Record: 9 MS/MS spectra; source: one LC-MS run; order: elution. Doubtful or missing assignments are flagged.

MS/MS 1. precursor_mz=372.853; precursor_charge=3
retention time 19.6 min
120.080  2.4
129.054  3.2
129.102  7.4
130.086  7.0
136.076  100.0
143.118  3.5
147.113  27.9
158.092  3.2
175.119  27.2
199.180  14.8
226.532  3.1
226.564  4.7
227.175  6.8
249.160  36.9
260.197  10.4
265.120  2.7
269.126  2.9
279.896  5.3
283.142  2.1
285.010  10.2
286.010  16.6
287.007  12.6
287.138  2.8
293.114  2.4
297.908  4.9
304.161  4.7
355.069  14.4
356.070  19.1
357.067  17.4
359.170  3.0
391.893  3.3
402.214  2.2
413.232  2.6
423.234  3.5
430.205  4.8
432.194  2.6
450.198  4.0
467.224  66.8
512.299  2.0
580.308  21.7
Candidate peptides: {"SRDAYTTFR": "toss-up, 45%", "something else": "toss-up, 55%"}
Annotation:
120.080	imm. F
136.076	imm. Y
158.092	y1-NH3
175.119	y1
359.170	b3
423.234	y3
430.205	b4

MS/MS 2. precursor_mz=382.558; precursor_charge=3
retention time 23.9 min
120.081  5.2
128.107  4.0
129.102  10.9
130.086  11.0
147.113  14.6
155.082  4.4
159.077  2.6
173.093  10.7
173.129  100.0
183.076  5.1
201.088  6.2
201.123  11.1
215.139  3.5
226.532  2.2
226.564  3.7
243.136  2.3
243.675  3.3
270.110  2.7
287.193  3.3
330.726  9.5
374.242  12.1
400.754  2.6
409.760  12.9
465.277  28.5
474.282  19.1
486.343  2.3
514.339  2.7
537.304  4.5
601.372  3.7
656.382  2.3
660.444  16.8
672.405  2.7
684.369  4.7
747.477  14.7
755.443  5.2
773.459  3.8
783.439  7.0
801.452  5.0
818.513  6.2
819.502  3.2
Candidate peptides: unknown

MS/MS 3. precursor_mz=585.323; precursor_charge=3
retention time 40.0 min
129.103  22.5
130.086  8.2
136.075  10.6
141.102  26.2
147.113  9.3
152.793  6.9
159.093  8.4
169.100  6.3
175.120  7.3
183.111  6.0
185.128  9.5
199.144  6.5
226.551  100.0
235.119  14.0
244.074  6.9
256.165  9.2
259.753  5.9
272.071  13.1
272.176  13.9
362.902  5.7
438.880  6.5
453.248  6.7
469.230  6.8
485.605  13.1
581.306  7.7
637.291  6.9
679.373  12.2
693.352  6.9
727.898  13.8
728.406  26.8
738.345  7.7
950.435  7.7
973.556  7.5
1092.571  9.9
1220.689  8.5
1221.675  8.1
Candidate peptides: {"IWPHKDYPLRPFGK": "very likely, 90%"}
Formula: C86H124N22O18
Theoretical neutral mass: 1752.9464 Da
Order taken from the database: I1-W2, D6-G13
Annotation:
129.103	y1-H2O
130.086	y1-NH3
136.075	imm. Y
147.113	y1
159.093	imm. W
272.176	a2
453.248	y11^3+
485.605	y12^3+
679.373	y11^2+
727.898	y12^2+
1092.571	y9
1220.689	y10

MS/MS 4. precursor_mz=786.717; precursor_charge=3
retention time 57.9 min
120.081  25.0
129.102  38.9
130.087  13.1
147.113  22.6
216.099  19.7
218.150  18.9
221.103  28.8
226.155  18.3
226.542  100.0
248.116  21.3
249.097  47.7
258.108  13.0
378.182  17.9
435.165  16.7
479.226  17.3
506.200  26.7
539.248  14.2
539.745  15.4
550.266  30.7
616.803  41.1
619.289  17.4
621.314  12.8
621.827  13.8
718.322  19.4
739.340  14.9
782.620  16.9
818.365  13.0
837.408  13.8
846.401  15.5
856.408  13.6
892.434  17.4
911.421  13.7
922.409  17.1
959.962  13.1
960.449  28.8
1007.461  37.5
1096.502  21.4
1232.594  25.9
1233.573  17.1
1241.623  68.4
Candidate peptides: {"LHEIEANDQLVNATAFSADGSR": "toss-up, 60%", "something else": "toss-up, 40%"}
Annotation:
120.081	imm. F
539.745	y11-H2O^2+
739.340	y7
911.421	y9
922.409	b8
1096.502	y11

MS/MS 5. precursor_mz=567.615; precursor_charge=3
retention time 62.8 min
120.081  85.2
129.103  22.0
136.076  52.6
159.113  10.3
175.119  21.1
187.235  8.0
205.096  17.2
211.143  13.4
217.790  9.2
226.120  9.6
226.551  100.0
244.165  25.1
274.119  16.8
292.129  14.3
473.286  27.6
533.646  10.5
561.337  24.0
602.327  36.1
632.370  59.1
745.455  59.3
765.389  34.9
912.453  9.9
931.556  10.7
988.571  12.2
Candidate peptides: {"M[+15.9949]ADKLVDFYEANLR": "very likely, 90%"}
Formula: C75H117N19O24S
Theoretical neutral mass: 1699.8240 Da
Order taken from the database: M1-D7, A11-L13
Annotation:
120.081	imm. F
136.076	imm. Y
175.119	y1
473.286	y4
602.327	y5
765.389	y6
912.453	y7
Probable co-eluting peptide: FGSVLATALTR, 2+, precursor 568.33. Ions: b2 205.096, b3 292.129, y5 561.337, y6 632.370, y7 745.455, y9 931.556

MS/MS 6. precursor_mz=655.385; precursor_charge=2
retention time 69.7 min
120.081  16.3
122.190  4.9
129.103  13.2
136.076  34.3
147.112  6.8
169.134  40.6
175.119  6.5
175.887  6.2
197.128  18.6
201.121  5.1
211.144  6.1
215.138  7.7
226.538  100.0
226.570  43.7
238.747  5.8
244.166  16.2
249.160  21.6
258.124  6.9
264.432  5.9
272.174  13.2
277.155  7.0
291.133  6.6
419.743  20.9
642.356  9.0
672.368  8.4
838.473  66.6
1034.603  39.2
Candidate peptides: no reliable match

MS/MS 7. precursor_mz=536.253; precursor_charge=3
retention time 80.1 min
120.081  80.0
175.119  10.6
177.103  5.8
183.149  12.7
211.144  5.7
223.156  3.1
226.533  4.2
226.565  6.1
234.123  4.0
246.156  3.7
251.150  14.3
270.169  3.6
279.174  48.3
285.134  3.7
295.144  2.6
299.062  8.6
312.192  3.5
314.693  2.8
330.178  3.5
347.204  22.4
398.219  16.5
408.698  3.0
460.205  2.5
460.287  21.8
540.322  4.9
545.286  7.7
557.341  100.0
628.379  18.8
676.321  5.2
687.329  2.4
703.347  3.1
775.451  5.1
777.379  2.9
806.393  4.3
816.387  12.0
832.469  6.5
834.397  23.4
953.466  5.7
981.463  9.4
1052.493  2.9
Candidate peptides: {"HLC[+57.0215]FYLDSPNNAR": "long shot, 35%", "something else": "likely, 65%"}
Annotation:
120.081	imm. F
175.119	y1
223.156	a2
246.156	y2
251.150	b2
408.698	b6-H2O^2+
816.387	b6-H2O
834.397	b6
Probable co-eluting peptide: LHFFMTGFAPLTAR, 3+, precursor 536.95. Ions: y3 347.204, b3 398.219, y4 460.287, b4 545.286, y5 557.341, y6 628.379, y7 775.451, b6 777.379, y8 832.469, b8 981.463

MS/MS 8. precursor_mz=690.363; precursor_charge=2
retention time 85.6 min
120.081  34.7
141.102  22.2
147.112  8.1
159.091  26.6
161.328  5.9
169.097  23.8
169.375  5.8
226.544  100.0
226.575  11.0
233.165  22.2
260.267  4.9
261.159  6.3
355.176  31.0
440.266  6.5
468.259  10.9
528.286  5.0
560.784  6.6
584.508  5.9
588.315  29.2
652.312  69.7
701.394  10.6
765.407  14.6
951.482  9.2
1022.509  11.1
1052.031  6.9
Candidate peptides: unassigned

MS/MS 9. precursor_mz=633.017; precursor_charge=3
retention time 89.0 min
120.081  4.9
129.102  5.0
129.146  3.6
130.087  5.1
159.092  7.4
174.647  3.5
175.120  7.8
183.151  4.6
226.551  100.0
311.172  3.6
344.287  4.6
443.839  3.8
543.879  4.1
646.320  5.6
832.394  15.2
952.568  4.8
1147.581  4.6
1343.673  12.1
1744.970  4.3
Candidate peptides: {"VLKPGGVVAMIWNLEDR": "very likely, 90%"}
Formula: C86H141N23O23S
Theoretical neutral mass: 1896.0291 Da
Order taken from the database: V1-M10, N13-D16
Annotation:
159.092	imm. W
175.120	y1
646.320	y5
832.394	y6
952.568	b10

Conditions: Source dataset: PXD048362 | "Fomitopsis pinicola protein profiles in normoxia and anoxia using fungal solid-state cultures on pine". Sampled organism(s): Fomitopsis pinicola. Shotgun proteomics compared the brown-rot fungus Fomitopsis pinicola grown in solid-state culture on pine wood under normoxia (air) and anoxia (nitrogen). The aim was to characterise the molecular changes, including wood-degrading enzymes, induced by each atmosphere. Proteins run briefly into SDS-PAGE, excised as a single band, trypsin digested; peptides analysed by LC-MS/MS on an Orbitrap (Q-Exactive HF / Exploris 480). Digestion: trypsin. Acquisition instrument: Orbitrap Exploris 480.